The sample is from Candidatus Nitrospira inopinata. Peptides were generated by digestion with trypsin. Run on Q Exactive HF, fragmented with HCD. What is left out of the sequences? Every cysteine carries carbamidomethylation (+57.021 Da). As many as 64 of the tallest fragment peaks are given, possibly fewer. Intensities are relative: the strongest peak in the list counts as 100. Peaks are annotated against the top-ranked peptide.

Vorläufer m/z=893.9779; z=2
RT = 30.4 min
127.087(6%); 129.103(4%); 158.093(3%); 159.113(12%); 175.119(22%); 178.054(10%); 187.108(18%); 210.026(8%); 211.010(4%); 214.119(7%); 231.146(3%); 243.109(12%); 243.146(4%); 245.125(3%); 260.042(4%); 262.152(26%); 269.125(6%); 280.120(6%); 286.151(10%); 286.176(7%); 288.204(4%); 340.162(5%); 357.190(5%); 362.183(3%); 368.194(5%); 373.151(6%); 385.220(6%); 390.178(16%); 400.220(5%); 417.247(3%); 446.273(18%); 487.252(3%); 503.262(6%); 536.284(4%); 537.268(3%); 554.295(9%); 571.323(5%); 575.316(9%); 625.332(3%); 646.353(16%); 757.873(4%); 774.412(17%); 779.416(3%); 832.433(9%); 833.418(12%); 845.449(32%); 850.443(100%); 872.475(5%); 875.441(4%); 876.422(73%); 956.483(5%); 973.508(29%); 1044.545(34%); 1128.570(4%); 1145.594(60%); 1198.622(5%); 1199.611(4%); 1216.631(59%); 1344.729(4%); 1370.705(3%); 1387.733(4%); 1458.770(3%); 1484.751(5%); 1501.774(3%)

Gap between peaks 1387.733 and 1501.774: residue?
The spacing of 114.041 matches asparagine (N), whose residue mass is 114.043.

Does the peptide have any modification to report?
Affirmative: carbamylation on K5.

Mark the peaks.
175.119 [y1 +R] | 288.204 [y2 +I] | 446.273 [y4 +GT] | 575.316 [y5 +E] | 646.353 [y6 +A] | 774.412 [y7 +Q] | 845.449 [y8 +A] | 973.508 [y9 +Q] | 487.252 [y9^2] | 1044.545 [y10 +A] | 1145.594 [y11 +T] | 1216.631 [y12 +A] | 1387.733 [y13 +K[Carbamyl]] | 1501.774 [y14 +N] | 187.108 [b2 +SV] | 286.176 [b3 +V] | 400.220 [b4 +N] | 571.323 [b5 +K[Carbamyl]] | 158.093 [y1-17] | 956.483 [y9-17] | 1128.570 [y11-17] | 1198.622 [y12-18] | 1199.611 [y12-17] | 1370.705 [y13-17] | 1484.751 [y14-17] | 554.295 [b5-17] | 625.332 [b6-17] | 159.113 [a2] | 214.119 [internal VN] | 243.146 [internal K[Carbamyl]A] | 286.151 [internal NK[Carbamyl]] | 357.190 [internal NK[Carbamyl]A] | 385.220 [internal VNK[Carbamyl]]

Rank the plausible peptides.
1. SVVNK[Carbamyl]ATAQAQAEGTIR [probable]

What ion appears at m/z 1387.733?
m/z 1387.733 is identified as y13, representing the last 13 residues (KATAQAQAEGTIR), charge 1+.